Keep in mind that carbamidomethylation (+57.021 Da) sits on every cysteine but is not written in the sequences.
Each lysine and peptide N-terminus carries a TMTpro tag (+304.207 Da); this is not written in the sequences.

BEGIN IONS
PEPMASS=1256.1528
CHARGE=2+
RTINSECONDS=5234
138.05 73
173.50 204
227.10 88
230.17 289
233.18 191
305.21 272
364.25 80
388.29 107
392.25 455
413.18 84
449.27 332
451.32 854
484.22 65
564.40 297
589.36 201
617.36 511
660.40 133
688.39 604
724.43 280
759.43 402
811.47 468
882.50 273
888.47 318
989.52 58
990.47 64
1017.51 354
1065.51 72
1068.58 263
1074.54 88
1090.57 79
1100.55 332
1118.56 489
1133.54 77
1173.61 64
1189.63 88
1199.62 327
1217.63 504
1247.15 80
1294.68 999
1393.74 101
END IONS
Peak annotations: y1 451.32 | y2 564.40 | y3 724.43 | y4 811.47 | y5 882.50 | y6 1068.58 | y8 1294.68 | y9 1393.74 | b1 392.25 | b2 449.27 | b4 617.36 | b5 688.39 | b6 759.43 | b7 888.47 | b8 1017.51 | b9 1118.56 | b10 1217.63 | b9-H2O 1100.55 | b10-H2O 1199.62 | a1 364.25 | a4 589.36 | a5 660.40 | a8 989.52 | a9 1090.57 | a10 1189.63 | p-H2O²⁺ 1247.15 | PE internal 227.10 | PEW internal 413.18 | PEWA internal 484.22 | cleaved tag 305.21
Sequence: SGPAAAEETVPEWASCLK 99%
Modifications: only the fixed ones
Chemical formula: C98[13C]14H177N23[15N]4O35S
Calculated monoisotopic mass: 2510.2972 Da
Mass error: -2.5 ppm
Matched intensity: 88%
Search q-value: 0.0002
From protein: Synaptopodin (Synpo, Q9Z327)
Order not fixed by the main ion series: P3-A4, P11-E12

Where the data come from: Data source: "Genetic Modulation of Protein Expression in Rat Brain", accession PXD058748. Taxonomy: Rattus norvegicus. Recorded for this sample: material: whole brain. Enzyme used for proteolysis: trypsin. Instrument: Orbitrap Fusion, HCD.